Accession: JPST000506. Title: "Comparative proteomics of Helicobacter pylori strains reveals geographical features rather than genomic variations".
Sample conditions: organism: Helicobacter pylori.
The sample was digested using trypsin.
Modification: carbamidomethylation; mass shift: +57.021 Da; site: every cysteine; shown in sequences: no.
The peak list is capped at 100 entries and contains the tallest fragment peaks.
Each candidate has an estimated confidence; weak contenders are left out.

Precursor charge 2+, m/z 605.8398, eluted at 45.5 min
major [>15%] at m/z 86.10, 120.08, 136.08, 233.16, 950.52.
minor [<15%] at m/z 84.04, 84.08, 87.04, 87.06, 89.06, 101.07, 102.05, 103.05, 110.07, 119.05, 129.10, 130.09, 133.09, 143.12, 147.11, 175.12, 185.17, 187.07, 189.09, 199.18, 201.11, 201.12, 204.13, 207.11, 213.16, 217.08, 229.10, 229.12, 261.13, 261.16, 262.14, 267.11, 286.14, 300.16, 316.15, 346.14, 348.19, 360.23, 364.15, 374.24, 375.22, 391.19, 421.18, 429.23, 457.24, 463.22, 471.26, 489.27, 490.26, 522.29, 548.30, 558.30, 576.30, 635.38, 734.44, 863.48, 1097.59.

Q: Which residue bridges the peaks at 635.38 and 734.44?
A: The gap is 99.06, which matches valine (V), residue mass 99.07.

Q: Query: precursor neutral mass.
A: 1209.665 Da, obtained as 2 × (m/z − 1.00728).

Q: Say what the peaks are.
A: y1 +K 147.11, y2 +D 262.14, y3 +L 375.22, y4 +F 522.29, y5 +L 635.38, y6 +V 734.44, y7 +E 863.48, y8 +S 950.52, y9 +F 1097.59, b2 +LF 261.16, b3 +S 348.19, b5 +EV 576.30, y1-18 129.10, y1-17 130.09, b5-18 558.30, a2 233.16, a5 548.30, internal-VL-28 185.17, internal-SE-28 189.09, internal-EV-28 201.12, internal-VL 213.16, internal-SE 217.08, internal-EV 229.12, internal-SEV 316.15, internal-FSE-18 346.14, internal-VLF 360.23, internal-FSE 364.15, internal-LFL 374.24, internal-SEVL 429.23, internal-FSEV 463.22, internal-EVLF 489.27, immonium E-18 84.04, immonium K-17 84.08, immonium L/I 86.10, immonium E 102.05, immonium F 120.08

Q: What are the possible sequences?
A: LFSEVLFLDK
P(correct): 0.99
Next best: none

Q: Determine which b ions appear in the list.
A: b2, b3 and b5.

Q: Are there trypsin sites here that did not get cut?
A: Missed sites: 0.

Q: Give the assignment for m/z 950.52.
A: It is y8 at m/z 950.52: the last 8 residues (SEVLFLDK), charge 1+.

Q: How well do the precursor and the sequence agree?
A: Calculation gives m/z 605.8395, hence an error of +0.4 ppm.